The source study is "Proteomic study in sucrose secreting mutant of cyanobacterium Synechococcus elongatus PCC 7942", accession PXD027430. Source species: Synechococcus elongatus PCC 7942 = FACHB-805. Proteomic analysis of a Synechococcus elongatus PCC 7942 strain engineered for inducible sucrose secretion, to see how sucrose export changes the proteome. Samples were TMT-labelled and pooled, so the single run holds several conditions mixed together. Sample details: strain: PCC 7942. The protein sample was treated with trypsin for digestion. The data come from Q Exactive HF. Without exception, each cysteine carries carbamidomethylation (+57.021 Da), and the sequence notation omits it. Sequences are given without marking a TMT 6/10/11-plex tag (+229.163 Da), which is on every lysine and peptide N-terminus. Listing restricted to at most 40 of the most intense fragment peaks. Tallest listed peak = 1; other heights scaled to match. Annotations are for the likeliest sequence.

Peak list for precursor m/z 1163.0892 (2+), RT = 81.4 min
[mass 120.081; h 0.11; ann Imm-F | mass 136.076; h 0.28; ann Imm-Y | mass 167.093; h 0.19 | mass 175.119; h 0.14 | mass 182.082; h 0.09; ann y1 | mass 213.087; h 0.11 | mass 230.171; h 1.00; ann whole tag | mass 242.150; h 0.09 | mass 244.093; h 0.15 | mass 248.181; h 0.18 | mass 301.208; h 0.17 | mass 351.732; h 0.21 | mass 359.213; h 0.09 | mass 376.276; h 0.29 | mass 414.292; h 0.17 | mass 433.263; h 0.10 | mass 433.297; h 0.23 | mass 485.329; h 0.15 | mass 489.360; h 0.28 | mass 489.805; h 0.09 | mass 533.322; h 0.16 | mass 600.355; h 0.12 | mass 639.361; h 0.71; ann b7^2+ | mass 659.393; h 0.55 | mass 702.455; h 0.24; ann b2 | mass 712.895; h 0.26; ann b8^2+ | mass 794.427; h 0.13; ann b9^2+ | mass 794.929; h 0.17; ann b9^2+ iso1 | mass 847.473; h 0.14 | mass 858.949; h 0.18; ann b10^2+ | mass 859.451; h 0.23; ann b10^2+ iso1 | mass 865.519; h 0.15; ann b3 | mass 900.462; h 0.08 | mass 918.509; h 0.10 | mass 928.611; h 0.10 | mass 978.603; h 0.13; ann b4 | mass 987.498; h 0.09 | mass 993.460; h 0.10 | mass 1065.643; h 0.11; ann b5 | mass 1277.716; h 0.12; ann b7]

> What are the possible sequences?
KDYISPDFYELQDAY
Estimated probability: 0.99

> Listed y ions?
y1.

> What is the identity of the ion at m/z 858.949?
m/z 858.949 is assigned as b10^2+, that is, the first 10 residues (KDYISPDFYE), charge 2+.